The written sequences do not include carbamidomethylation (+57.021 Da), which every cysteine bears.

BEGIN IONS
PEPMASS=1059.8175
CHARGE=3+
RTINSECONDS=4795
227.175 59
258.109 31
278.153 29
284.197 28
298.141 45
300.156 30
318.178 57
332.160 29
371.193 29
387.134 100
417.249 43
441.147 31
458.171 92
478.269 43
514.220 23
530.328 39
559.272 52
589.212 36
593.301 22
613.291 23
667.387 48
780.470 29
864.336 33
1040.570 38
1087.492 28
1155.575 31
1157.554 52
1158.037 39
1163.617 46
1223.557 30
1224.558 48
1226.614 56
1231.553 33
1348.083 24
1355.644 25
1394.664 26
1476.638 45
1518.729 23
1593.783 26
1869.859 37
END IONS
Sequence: ILGEATMYADNIDTEYEADMELHLVNGK plus a sodium ion in place of a proton (+21.982 Da), site not determined
ID confidence: very likely, 90%
Assigned peaks: 227.175 -> b2, 258.109 -> int(GEA), 284.197 -> b3, 300.156 -> int(LGE), 318.178 -> y3, 371.193 -> int(LGEA), 417.249 -> y4, 530.328 -> y5, 667.387 -> y6, 780.470 -> y7, 1040.570 -> y9, 1087.492 -> b10, 1155.575 -> y10, 1226.614 -> y11, 1231.553 -> y21²⁺, 1355.644 -> y12, 1518.729 -> y13

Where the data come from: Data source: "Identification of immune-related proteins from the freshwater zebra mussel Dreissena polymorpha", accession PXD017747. Sample source (organism): Dreissena polymorpha. Proteolysis was carried out with trypsin. Acquisition was done on Q Exactive HF.